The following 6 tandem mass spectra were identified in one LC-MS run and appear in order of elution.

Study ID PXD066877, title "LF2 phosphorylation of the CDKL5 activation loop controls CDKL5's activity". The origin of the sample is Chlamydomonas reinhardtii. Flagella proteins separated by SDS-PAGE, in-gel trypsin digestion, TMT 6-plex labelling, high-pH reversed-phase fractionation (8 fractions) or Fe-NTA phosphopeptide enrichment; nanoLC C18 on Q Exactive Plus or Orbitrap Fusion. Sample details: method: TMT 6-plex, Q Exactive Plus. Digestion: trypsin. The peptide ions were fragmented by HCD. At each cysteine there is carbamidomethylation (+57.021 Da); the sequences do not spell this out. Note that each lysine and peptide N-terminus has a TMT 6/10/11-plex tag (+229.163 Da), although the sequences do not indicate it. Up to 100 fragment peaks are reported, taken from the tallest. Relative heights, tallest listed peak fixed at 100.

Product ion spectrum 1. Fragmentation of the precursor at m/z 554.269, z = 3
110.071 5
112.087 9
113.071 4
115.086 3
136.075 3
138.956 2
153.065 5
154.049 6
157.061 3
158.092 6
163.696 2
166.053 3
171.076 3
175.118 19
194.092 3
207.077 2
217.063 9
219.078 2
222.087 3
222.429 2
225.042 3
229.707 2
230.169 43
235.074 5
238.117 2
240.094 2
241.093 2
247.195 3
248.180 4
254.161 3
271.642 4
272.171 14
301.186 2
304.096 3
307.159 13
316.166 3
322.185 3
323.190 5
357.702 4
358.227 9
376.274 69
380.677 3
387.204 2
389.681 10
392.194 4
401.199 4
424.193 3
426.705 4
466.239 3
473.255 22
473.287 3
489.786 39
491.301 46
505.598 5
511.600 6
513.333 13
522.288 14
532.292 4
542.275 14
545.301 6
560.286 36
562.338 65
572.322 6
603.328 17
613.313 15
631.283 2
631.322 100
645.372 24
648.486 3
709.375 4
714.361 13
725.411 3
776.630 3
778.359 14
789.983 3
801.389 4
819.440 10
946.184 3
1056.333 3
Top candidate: QDSAM[Oxidation]SSM[Oxidation]ADK - 99%
Calculated mass: 1659.7850 Da | Matched intensity: 64% | Backbone bonds with an ion: 9 of 10 | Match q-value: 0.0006 | Protein match: Leucine--tRNA ligase (CHLRE_06g293582v5, A0A2K3DQF5) | Precursor neutral mass: 1659.785 Da | Order not shown by the fragments: none
Identified fragments:
| m/z | ion |
|---|---|
| 217.063 | int M[Oxidation]S-H2O |
| 219.078 | int AM[Oxidation] |
| 230.169 | intact tag |
| 235.074 | int M[Oxidation]S |
| 358.227 | b1 |
| 376.274 | y1 |
| 473.255 | b2 |
| 473.287 | y2-H2O |
| 491.301 | y2 |
| 532.292 | a3 |
| 542.275 | b3-H2O |
| 560.286 | b3 |
| 562.338 | y3 |
| 603.328 | a4 |
| 613.313 | b4-H2O |
| 631.322 | b4 |
| 645.372 | y4-CH4SO |
| 709.375 | y4 |
| 714.361 | b5-CH4SO |
| 778.359 | b5 |
| 801.389 | b6-CH4SO |
| 819.440 | y6-CH4SO |

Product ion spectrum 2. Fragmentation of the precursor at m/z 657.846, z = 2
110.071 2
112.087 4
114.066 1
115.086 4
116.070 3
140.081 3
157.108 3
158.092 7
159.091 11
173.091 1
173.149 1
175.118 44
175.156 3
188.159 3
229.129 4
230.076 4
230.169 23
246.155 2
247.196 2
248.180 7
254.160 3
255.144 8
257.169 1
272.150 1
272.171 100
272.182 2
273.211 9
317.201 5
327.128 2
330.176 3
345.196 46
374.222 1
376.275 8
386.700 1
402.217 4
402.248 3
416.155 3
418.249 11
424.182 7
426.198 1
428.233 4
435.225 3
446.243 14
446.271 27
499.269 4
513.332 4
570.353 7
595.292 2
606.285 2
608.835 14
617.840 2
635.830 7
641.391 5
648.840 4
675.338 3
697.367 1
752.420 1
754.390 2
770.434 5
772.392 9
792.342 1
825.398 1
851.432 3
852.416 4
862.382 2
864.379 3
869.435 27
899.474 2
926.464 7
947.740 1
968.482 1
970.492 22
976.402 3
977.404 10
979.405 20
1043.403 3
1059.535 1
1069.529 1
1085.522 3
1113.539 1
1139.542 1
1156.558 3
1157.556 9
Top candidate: DTPPGGDVTAR - 99%
Calculated mass: 1313.6778 Da | Matched intensity: 44% | Backbone bonds with an ion: 10 of 10 | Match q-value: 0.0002 | Precursor neutral mass: 1313.677 Da | Order not shown by the fragments: none
Identified fragments:
| m/z | ion |
|---|---|
| 112.087 | imm(R-NH3) |
| 157.108 | y1-H2O |
| 158.092 | y1-NH3 |
| 173.091 | int TA |
| 175.118 | y1 |
| 229.129 | y2-NH3 |
| 230.076 | int GGD |
| 230.169 | intact tag |
| 246.155 | y2 |
| 272.150 | y5-H2O(2+) |
| 317.201 | a1 |
| 327.128 | int PGGD |
| 330.176 | y3-NH3 |
| 345.196 | b1 |
| 386.700 | y8(2+) |
| 418.249 | a2 |
| 424.182 | int PPGGD |
| 426.198 | int PGGDV |
| 428.233 | b2-H2O |
| 435.225 | y9(2+) |
| 446.243 | b2 |
| 446.271 | y4 |
| 648.840 | precursor-H2O(2+) |
| 675.338 | y7 |
| 697.367 | b5 |
| 754.390 | b6 |
| 772.392 | y8 |
| 851.432 | y9-H2O |
| 852.416 | y9-NH3 |
| 968.482 | b8 |
| 970.492 | y10 |
| 1069.529 | b9 |

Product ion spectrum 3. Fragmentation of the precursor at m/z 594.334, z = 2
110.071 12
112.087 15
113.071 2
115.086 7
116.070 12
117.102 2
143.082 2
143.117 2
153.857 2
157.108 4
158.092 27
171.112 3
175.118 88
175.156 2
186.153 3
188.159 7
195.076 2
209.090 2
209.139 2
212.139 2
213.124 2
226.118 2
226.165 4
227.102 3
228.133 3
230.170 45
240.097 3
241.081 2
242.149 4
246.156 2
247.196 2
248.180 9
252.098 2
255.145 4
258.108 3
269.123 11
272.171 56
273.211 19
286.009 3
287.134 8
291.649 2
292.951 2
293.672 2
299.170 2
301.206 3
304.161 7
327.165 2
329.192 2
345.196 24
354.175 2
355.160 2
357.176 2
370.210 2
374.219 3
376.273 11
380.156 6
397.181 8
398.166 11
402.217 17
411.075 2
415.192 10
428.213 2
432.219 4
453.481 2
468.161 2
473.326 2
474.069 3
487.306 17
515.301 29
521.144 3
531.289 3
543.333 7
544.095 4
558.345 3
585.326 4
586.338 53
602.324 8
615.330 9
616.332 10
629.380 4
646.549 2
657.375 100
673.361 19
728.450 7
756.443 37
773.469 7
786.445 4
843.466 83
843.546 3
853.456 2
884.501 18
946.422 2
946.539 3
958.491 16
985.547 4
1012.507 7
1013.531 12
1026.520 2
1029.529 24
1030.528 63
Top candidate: DGIAAVQER - 99%
Calculated mass: 1186.6509 Da | Matched intensity: 62% | Backbone bonds with an ion: 8 of 8 | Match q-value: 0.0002 | Protein match: non-specific serine/threonine protein kinase (CHLRE_10g443300v5, Q6UPR1) | Precursor neutral mass: 1186.653 Da | Order not shown by the fragments: none
Identified fragments:
| m/z | ion |
|---|---|
| 112.087 | imm(R-NH3) |
| 115.086 | int AA-CO |
| 143.082 | int AA |
| 143.117 | int GI-CO |
| 157.108 | y1-H2O |
| 158.092 | y1-NH3 |
| 171.112 | int GI |
| 175.118 | y1 |
| 228.133 | int VQ |
| 230.170 | intact tag |
| 240.097 | int QE-H2O |
| 242.149 | int GIA |
| 258.108 | int QE |
| 287.134 | y2-NH3 |
| 299.170 | int AVQ |
| 304.161 | y2 |
| 345.196 | b1 |
| 357.176 | int VQE |
| 370.210 | int AAVQ |
| 374.219 | a2 |
| 402.217 | b2 |
| 415.192 | y3-NH3 |
| 428.213 | int AVQE |
| 432.219 | y3 |
| 487.306 | a3 |
| 515.301 | b3 |
| 531.289 | y4 |
| 558.345 | a4 |
| 585.326 | precursor-H2O(2+) |
| 586.338 | b4 |
| 602.324 | y5 |
| 629.380 | a5 |
| 657.375 | b5 |
| 673.361 | y6 |
| 728.450 | a6 |
| 756.443 | b6 |
| 786.445 | y7 |
| 843.466 | y8 |
| 884.501 | b7 |

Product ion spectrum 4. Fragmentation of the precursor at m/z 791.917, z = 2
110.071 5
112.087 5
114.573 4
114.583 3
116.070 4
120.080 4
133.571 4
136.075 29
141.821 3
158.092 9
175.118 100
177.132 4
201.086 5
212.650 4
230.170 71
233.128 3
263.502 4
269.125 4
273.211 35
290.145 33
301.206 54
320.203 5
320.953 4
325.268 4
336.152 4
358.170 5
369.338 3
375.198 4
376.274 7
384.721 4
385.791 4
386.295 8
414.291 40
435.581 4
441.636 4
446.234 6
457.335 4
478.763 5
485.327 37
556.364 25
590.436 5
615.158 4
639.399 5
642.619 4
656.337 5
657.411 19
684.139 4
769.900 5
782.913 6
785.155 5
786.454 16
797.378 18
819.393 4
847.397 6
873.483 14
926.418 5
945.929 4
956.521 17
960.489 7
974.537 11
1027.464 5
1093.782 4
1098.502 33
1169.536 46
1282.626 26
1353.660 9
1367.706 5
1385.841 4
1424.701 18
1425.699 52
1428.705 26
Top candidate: ALAATESTYAAER - 99%
Calculated mass: 1581.8201 Da | Matched intensity: 69% | Backbone bonds with an ion: 11 of 12 | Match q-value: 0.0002 | Protein match: Peptidase S9 prolyl oligopeptidase catalytic domain-containing protein (CHLRE_16g676500v5, A0A2K3CVC6) | Precursor neutral mass: 1581.819 Da | Order not shown by the fragments: A11-E12
Identified fragments:
| m/z | ion |
|---|---|
| 112.087 | imm(R-NH3) |
| 136.075 | imm(Y) |
| 158.092 | y1-NH3 |
| 175.118 | y1 |
| 201.086 | int AE |
| 230.170 | intact tag |
| 273.211 | a1 |
| 301.206 | b1 |
| 336.152 | int TYA |
| 358.170 | y3-NH3 |
| 375.198 | y3 |
| 386.295 | a2 |
| 414.291 | b2 |
| 446.234 | y4 |
| 457.335 | a3 |
| 485.327 | b3 |
| 556.364 | b4 |
| 639.399 | b5-H2O |
| 657.411 | b5 |
| 782.913 | precursor-H2O(2+) |
| 786.454 | b6 |
| 797.378 | y7 |
| 873.483 | b7 |
| 926.418 | y8 |
| 956.521 | b8-H2O |
| 974.537 | b8 |
| 1027.464 | y9 |
| 1098.502 | y10 |
| 1169.536 | y11 |
| 1282.626 | y12 |

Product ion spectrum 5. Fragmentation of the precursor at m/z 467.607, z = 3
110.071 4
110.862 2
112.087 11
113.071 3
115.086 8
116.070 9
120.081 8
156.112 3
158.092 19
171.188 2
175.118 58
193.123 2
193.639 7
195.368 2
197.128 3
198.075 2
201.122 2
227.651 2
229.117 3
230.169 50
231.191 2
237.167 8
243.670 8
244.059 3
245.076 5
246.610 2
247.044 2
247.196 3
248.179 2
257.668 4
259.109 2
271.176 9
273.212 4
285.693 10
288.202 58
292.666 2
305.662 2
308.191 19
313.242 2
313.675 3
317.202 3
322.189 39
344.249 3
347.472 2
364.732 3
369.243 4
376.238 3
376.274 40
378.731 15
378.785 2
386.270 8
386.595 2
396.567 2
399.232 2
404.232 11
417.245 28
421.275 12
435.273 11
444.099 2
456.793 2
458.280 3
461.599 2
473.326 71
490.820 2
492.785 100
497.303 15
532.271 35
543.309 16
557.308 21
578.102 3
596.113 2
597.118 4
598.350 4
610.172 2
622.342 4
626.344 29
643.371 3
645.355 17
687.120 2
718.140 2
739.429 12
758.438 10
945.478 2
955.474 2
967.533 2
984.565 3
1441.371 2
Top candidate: RQELIDELR - 99%
Calculated mass: 1399.7986 Da | Matched intensity: 64% | Backbone bonds with an ion: 8 of 8 | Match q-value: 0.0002 | Precursor neutral mass: 1399.799 Da | Order not shown by the fragments: none
Identified fragments:
| m/z | ion |
|---|---|
| 112.087 | imm(R-NH3) |
| 158.092 | y1-NH3 |
| 175.118 | y1 |
| 193.639 | b1(2+) |
| 201.122 | int ID-CO |
| 229.117 | int ID |
| 230.169 | intact tag |
| 245.076 | int DE |
| 257.668 | b2(2+) |
| 271.176 | y2-NH3 |
| 288.202 | y2 |
| 313.675 | b3-NH3(2+) |
| 322.189 | b3(2+) |
| 378.731 | b4(2+) |
| 386.270 | b1 |
| 399.232 | y3-H2O |
| 417.245 | y3 |
| 435.273 | b5(2+) |
| 461.599 | precursor-H2O(3+) |
| 492.785 | b6(2+) |
| 497.303 | b2-NH3 |
| 532.271 | y4 |
| 557.308 | b7(2+) |
| 626.344 | b3-NH3 |
| 643.371 | b3 |
| 645.355 | y5 |
| 739.429 | b4-NH3 |
| 758.438 | y6 |
| 967.533 | b6-NH3 |
| 984.565 | b6 |

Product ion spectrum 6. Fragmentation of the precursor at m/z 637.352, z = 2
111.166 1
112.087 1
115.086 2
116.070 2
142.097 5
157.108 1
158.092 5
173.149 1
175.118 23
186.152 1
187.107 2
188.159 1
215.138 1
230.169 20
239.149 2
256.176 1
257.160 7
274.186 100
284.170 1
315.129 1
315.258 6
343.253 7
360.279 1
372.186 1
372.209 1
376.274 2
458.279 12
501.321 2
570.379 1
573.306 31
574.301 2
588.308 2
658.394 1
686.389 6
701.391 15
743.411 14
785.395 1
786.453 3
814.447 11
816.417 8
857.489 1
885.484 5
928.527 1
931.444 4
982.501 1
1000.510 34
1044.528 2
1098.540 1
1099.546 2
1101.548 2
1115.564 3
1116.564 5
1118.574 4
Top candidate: IDDLGAADVR - 99%
Calculated mass: 1272.6877 Da | Matched intensity: 87% | Backbone bonds with an ion: 9 of 9 | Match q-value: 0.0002 | Protein match: Uncharacterized protein (CHLRE_03g204241v5, A0A2K3DZP0) | Precursor neutral mass: 1272.689 Da | Order not shown by the fragments: none
Identified fragments:
| m/z | ion |
|---|---|
| 112.087 | imm(R-NH3) |
| 157.108 | y1-H2O |
| 158.092 | y1-NH3 |
| 175.118 | y1 |
| 230.169 | intact tag |
| 256.176 | y2-H2O |
| 257.160 | y2-NH3 |
| 274.186 | y2 |
| 315.129 | int GAAD |
| 315.258 | a1 |
| 343.253 | b1 |
| 372.186 | y3-NH3 |
| 458.279 | b2 |
| 573.306 | b3 |
| 588.308 | y6 |
| 658.394 | a4 |
| 686.389 | b4 |
| 701.391 | y7 |
| 743.411 | b5 |
| 786.453 | a6 |
| 814.447 | b6 |
| 816.417 | y8 |
| 857.489 | a7 |
| 885.484 | b7 |
| 931.444 | y9 |
| 982.501 | b8-H2O |
| 1000.510 | b8 |